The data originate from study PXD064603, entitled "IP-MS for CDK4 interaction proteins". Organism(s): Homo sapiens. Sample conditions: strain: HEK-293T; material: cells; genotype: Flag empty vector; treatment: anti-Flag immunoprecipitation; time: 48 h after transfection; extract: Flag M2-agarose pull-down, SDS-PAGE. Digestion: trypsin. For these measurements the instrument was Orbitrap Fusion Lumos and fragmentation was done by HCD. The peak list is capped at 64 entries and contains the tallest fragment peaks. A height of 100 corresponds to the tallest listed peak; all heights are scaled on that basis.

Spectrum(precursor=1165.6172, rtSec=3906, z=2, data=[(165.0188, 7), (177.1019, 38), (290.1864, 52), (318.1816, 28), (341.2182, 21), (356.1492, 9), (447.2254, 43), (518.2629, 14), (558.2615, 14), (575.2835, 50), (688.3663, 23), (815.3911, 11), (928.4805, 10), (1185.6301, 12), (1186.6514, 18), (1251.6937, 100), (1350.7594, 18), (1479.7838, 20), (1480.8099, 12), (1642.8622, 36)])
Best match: [Carbamidomethyl]-FLEAGIYEVPIIITDSGNPPK
Match probability: 0.75
Runners-up: another sequence or form, probability 0.25
Neutral mass: 2329.220 Da
Labelled peaks: 1251.69 y12+; 290.19 a2+; 575.28 b5+; 447.23 b3+; 177.10 a1+; 1642.86 y15+; 318.18 b2+; 688.37 b6+; 341.22 y3+; 1350.76 y13+; 518.26 b4+; 815.39 y8+; 928.48 y9+